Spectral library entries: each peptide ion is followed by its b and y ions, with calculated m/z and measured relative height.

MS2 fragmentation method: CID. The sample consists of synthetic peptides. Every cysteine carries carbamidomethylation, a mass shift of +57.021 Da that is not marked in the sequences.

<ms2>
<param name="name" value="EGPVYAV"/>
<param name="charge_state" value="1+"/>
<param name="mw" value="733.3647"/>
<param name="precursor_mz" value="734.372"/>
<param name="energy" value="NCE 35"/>
<masses>352.187 383.193 546.256 548.308 617.293</masses>
<heights>0.070 0.130 0.680 0.170 1.000</heights>
<assignment>"y3" "b4" "b5" "y5" "b6"</assignment>
</ms2>

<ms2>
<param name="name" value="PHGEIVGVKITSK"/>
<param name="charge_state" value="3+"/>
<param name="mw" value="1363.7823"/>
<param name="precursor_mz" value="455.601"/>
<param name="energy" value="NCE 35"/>
<masses>235.119 366.734 416.269 421.183 448.277 472.811 515.806 534.267 537.332 565.843 566.330 576.372 609.846 633.336 634.372 690.357 732.461 789.425</masses>
<heights>0.320 0.120 0.080 0.080 0.120 0.120 0.040 0.120 0.120 0.960 1.000 0.120 0.080 0.080 0.480 0.040 0.200 0.080</heights>
<assignment>"b2" "y7²⁺" "y8²⁺" "b4" "y4" "y9²⁺" "b10²⁺" "b5" "y10²⁺" "y11²⁺" "b11²⁺" "y5" "b12²⁺" "b6" "y12²⁺" "b7" "y7" "b8"</assignment>
</ms2>

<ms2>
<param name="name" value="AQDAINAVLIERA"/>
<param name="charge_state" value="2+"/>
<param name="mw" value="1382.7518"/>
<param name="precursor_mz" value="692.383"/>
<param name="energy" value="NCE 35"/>
<masses>246.156 315.130 375.199 386.167 488.283 499.251 499.803 592.835 601.367 613.294 647.859 656.865 684.331 700.435 771.472 783.400 885.515 896.484 998.599 1009.568 1138.610</masses>
<heights>0.090 0.020 0.370 0.090 0.590 0.190 0.040 0.020 0.710 0.090 1.000 0.050 0.040 0.310 0.180 0.290 0.730 0.310 0.110 0.300 0.120</heights>
<assignment>"y2" "b3" "y3" "b4" "y4" "b5" "y9²⁺" "y11²⁺" "y5" "b6" "b12²⁺" "y12²⁺" "b7" "y6" "y7" "b8" "y8" "b9" "y9" "b10" "b11"</assignment>
</ms2>

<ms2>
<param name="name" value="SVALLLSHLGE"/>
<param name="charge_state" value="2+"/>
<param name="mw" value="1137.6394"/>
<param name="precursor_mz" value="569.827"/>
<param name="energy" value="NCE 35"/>
<masses>187.108 205.082 258.145 318.166 328.174 371.229 384.716 411.248 441.258 455.225 467.790 476.777 484.313 496.300 526.311 542.257 597.397 655.341 684.429 768.425 821.488 881.509 934.572 952.546 991.594</masses>
<heights>0.128 0.255 0.149 0.383 0.043 0.149 0.043 0.873 0.043 0.553 0.234 0.128 0.362 0.638 0.255 1.000 0.298 0.489 0.426 0.298 0.553 0.106 0.660 0.234 0.638</heights>
<assignment>"b2" "y2" "b3" "y3" "y6²⁺" "b4" "y7²⁺" "b8²⁺" "y8²⁺" "y4" "b9²⁺" "y9²⁺" "b5" "b10²⁺" "y10²⁺" "y5" "b6" "y6" "b7" "y7" "b8" "y8" "b9" "y9" "b10"</assignment>
</ms2>

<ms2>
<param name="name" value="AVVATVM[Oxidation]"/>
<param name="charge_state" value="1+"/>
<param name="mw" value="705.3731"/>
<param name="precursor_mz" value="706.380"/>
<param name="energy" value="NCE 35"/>
<masses>265.122 270.181 341.218 366.169 437.206 442.266 536.275 541.334</masses>
<heights>0.156 0.094 0.094 0.469 0.500 0.500 0.500 1.000</heights>
<assignment>"y2" "b3" "b4" "y3" "y4" "b5" "y5" "b6"</assignment>
</ms2>

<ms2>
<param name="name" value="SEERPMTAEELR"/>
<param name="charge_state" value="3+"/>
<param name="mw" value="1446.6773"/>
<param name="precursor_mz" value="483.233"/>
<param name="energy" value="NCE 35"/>
<masses>175.119 217.082 251.616 288.203 300.143 309.166 346.124 359.690 365.663 416.187 417.246 425.210 451.705 473.737 502.226 516.227 546.288 551.787 580.748 616.309 617.325 637.290 680.830 718.373 730.319 831.367 902.404</masses>
<heights>0.020 0.170 0.020 0.050 0.010 0.030 0.020 0.040 0.030 0.120 0.090 0.070 0.140 0.610 0.030 0.050 0.140 0.100 0.040 1.000 0.230 0.020 0.050 0.040 0.030 0.020 0.010</heights>
<assignment>"y1" "b2" "b4²⁺" "y2" "b5²⁺" "y5²⁺" "b3" "y6²⁺" "b6²⁺" "b7²⁺" "y3" "y7²⁺" "b8²⁺" "y8²⁺" "b4" "b9²⁺" "y4" "y9²⁺" "b10²⁺" "y10²⁺" "y5" "b11²⁺" "y11²⁺" "y6" "b6" "b7" "b8"</assignment>
</ms2>

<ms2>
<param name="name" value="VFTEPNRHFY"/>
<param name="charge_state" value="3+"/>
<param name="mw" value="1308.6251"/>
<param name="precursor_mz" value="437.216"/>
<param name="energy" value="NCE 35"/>
<masses>182.081 247.144 329.150 417.206 481.728 491.249 532.251 564.783 574.287 605.786</masses>
<heights>0.020 0.090 0.020 0.060 0.030 0.010 1.000 0.030 0.010 0.170</heights>
<assignment>"y1" "b2" "y2" "y6²⁺" "y7²⁺" "b8²⁺" "y8²⁺" "b9²⁺" "b5" "y9²⁺"</assignment>
</ms2>

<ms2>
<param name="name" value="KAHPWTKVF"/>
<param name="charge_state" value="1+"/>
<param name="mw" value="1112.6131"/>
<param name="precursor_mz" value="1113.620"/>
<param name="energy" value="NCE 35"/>
<masses>337.198 393.250 494.297 620.330 680.377 721.378 777.429 849.473 914.488 948.541 985.525</masses>
<heights>0.020 0.020 0.040 0.090 0.090 0.170 0.650 0.560 0.210 1.000 0.150</heights>
<assignment>"b3" "y3" "y4" "b5" "y5" "b6" "y6" "b7" "y7" "b8" "y8"</assignment>
</ms2>